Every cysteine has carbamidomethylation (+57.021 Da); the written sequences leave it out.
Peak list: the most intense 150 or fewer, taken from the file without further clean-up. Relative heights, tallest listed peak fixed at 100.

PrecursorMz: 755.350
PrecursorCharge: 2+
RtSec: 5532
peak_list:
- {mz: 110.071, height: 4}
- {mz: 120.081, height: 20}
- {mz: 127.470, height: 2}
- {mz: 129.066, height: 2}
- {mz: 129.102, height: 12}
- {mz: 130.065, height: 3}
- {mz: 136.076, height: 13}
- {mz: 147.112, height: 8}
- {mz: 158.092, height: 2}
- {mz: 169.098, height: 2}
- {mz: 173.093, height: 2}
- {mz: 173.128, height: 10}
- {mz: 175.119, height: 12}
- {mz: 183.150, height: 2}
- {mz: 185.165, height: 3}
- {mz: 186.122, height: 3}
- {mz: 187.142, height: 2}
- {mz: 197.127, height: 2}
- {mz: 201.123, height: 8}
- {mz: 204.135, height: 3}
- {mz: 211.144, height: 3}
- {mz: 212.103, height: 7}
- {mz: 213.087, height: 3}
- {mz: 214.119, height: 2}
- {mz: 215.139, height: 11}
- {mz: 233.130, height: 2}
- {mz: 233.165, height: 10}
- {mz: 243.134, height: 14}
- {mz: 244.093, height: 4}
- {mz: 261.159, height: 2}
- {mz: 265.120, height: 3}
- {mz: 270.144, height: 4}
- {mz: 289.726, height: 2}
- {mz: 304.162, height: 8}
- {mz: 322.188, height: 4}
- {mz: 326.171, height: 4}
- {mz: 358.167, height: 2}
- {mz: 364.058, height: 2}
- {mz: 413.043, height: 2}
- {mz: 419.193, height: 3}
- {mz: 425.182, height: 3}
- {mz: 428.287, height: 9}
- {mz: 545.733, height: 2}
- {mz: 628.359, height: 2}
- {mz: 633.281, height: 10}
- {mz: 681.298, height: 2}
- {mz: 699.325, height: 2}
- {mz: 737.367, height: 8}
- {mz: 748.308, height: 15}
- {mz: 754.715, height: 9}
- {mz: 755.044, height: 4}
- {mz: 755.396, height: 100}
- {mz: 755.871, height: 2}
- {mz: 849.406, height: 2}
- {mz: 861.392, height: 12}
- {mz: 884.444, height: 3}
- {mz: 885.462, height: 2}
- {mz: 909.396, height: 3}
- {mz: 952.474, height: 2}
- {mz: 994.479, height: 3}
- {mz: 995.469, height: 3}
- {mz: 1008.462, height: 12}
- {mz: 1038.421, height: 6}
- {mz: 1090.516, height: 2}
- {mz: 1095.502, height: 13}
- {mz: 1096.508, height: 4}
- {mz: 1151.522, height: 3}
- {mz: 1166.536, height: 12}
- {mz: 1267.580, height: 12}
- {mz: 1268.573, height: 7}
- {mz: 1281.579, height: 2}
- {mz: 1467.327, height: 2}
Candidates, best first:
1) IETASFIDVDDER | very likely
Elemental formula: C64H100N16O26 | Monoisotopic mass: 1508.6995 Da | Intensity explained: 37% | Backbone bonds with an ion: 10 of 12 | Source protein: Histone acetyltransferase type B catalytic subunit (HAT1, O14929) | Residues: 186-198 | Protein's organism: Homo sapiens
Identified fragments: immonium F 120.081; y1-NH3 158.092; internal TA 173.093; y1 175.119; a2 215.139; internal FI-CO 233.165; b2 243.134; internal FI 261.159; y2 304.162; b3-H2O 326.171; y3 419.193; y5 633.281; y6 748.308; y7 861.392; y8 1008.462; y9 1095.502; y9 13C 1096.508; y10 1166.536; y11 1267.580

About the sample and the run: Sample from Homo sapiens. Experimental condition: material: cultured cells; medium: RPMI 1640 with 10% fetal calf serum. Dissociation method: HCD.